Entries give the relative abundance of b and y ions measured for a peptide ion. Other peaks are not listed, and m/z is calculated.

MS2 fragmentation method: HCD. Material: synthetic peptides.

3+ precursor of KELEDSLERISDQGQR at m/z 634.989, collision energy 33
823.411|100 "y14^2"
887.932|85 "y15^2"
488.258|67 "y4"
644.834|60 "y11^2"
766.869|38 "y13^2"
702.347|34 "y12^2"
175.119|31 "y1"
480.254|14 "y8^2"
690.317|10 "y6"
258.145|9 "b2"
708.354|7 "b12^2"
803.401|7 "y7"
371.229|5 "b3"
601.318|5 "y10^2"
360.199|4 "y3"
603.284|4 "y5"
615.298|4 "b5"
815.415|4 "b7"
544.776|3 "y9^2"
303.178|2 "y2"
500.271|2 "b4"
550.783|2 "b9^2"
607.325|2 "b10^2"

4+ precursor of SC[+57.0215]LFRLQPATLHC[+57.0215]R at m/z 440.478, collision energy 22
504.614|100 "y12^3"
466.919|33 "y11^3"
427.719|21 "y7^2"
248.070|19 "b2"
557.957|13 "y13^3"
472.209|7 "y3"
686.340|7 "y5"
417.896|4 "y10^3"
236.608|3 "y3^2"
585.293|3 "y4"
293.150|2 "y4^2"
335.150|2 "y2"
343.674|2 "y5^2"
361.154|2 "b3"
453.237|2 "b7^2"
854.430|2 "y7"
285.482|1 "y7^3"
699.875|1 "y11^2"

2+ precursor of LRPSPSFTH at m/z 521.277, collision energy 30
156.077|100 "y1"
886.478|65 "b8"
785.430|31 "b7"
257.124|22 "y2"
772.362|20 "y7"
270.192|14 "b2"
638.362|9 "b6"
443.743|4 "b8^2"
588.278|4 "y5"

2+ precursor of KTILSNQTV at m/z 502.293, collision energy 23
785.452|100 "b7"
443.753|73 "b8^2"
456.318|66 "b4"
219.134|60 "y2"
886.499|60 "b8"
118.086|40 "y1"
393.229|34 "b7^2"
543.350|21 "b5"
548.267|19 "y5"
343.234|17 "b3"
661.352|15 "y6"
657.393|14 "b6"
461.235|11 "y4"
230.150|8 "b2"
347.193|6 "y3"
774.436|6 "y7"

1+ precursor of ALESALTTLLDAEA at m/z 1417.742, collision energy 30
585.324|100 "b6"
472.240|85 "b5"
900.504|36 "b9"
401.203|34 "b4"
686.372|34 "b7"
787.420|25 "b8"

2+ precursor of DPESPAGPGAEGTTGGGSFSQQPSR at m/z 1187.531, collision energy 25
973.454|100 "y21^2"
1016.970|38 "y22^2"
359.204|23 "y3"
654.273|17 "b7"
1366.635|17 "y14"
597.251|16 "b6"
889.409|14 "y19^2"
1720.789|14 "y18"
1777.810|13 "y19"
1008.427|12 "b11"
429.162|10 "b4"
860.898|10 "y18^2"
1081.491|10 "y23^2"
1107.518|10 "y11"
1495.677|10 "y15"
879.384|9 "b10"
1130.017|9 "y24^2"
1208.565|9 "y12"
487.262|7 "y4"
702.353|6 "y6"
342.130|4 "b3"
1050.496|4 "y10"
1166.496|4 "b13"
1945.900|4 "y21"
175.119|3 "y1"
615.321|3 "y5"
849.421|3 "y7"
993.475|3 "y9"
1267.544|3 "b14"
1566.714|3 "y16"
213.087|2 "b2"
808.347|2 "b9"
936.453|2 "y8"
1065.448|2 "b12"
1309.613|2 "y13"
1324.565|2 "b15"
1623.736|2 "y17"
1848.847|2 "y20"

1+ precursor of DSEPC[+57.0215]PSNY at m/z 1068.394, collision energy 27
480.209|100 "y4"
737.292|86 "y6"
296.124|9 "y2"
640.240|9 "y5"
589.192|7 "b5"
383.156|4 "y3"
887.320|4 "b8"
332.109|2 "b3"
429.162|2 "b4"
866.335|2 "y7"
773.277|1 "b7"

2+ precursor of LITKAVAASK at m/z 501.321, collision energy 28
775.467|100 "y8"
388.237|45 "y8^2"
546.325|27 "y6"
227.175|24 "b2"
674.420|22 "y7"
147.113|20 "y1"
444.779|20 "y9^2"
234.145|10 "y2"
376.219|8 "y4"
475.287|8 "y5"
328.223|7 "b3"
768.498|5 "b8"
305.182|4 "y3"
888.551|4 "y9"
337.713|3 "y7^2"
626.424|3 "b6"
697.461|3 "b7"
855.530|3 "b9"

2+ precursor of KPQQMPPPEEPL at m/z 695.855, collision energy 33
229.155|100 "y2"
613.313|23 "b5"
1162.556|18 "b10"
630.308|14 "b11^2"
132.102|9 "y1"
355.686|7 "b6^2"
710.365|6 "b6"
1033.514|6 "b9"
778.398|5 "y7"
404.213|4 "b7^2"
681.345|4 "y6"
807.418|4 "b7"
226.155|3 "b2"
584.293|3 "y5"
354.214|2 "b3"
452.739|2 "b8^2"
482.272|2 "b4"
517.260|1 "b9^2"
904.471|1 "b8"

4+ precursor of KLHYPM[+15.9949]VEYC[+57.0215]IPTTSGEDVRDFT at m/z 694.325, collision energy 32
669.305|100 "b10^2"
637.330|69 "y5"
507.758|59 "b8^2"
589.289|55 "b9^2"
725.846|48 "b11^2"
752.357|44 "y6"
938.421|43 "y8"
1025.453|34 "y9"
120.066|33 "y1"
542.309|29 "b4"
538.262|22 "y4"
443.236|19 "b7^2"
1126.501|19 "y10"
379.245|17 "b3"
393.702|17 "b6^2"
662.804|17 "y12^2"
881.400|17 "y7"
1014.508|10 "b8"
1177.571|8 "b9"
885.465|7 "b7"
786.397|6 "b6"
1227.549|6 "y11"
1324.602|6 "y12"
242.186|4 "b2"
774.373|4 "b12^2"
1337.602|4 "b10"
267.134|3 "y2"
320.184|3 "b5^2"
446.539|3 "b10^3"
513.230|3 "y9^2"
382.161|2 "y3"
550.267|2 "b13^3"
563.754|2 "y10^2"
441.204|1 "y7^2"

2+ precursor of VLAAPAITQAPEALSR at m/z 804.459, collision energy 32
1253.685|100 "y12"
284.197|65 "b3"
972.511|55 "y9"
213.160|37 "b2"
672.367|32 "y6"
627.346|31 "y12^2"
743.405|22 "y7"
871.463|17 "y8"
1085.595|15 "y10"
355.234|11 "b4"
1156.632|9 "y11"
1395.759|8 "y14"
262.151|7 "y2"
175.119|6 "y1"
446.272|6 "y4"
523.324|4 "b6"
662.865|4 "y13^2"
375.235|2 "y3"
452.287|2 "b5"
636.408|1 "b7"

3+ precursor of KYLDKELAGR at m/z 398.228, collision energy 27
416.262|100 "y4"
532.790|94 "y9^2"
303.178|84 "y3"
545.304|53 "y5"
451.259|42 "y8^2"
788.426|30 "y7"
232.140|23 "y2"
520.277|20 "b4"
394.717|19 "y7^2"
337.203|17 "y6^2"
673.399|12 "y6"
648.372|11 "b5"
389.211|10 "b6^2"
175.119|8 "y1"
208.634|5 "y4^2"
405.250|5 "b3"
292.166|4 "b2"
445.753|4 "b7^2"
777.414|4 "b6"
901.510|3 "y8"

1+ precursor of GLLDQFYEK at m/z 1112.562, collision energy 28
586.287|100 "y4"
714.346|89 "y5"
439.219|82 "y3"
674.351|56 "b6"
829.373|53 "y6"
942.457|37 "y7"
837.414|33 "b7"
966.457|29 "b8"
527.282|24 "b5"
399.224|17 "b4"
284.197|12 "b3"
276.155|9 "y2"
147.113|7 "y1"
1055.541|7 "y8"
171.113|6 "b2"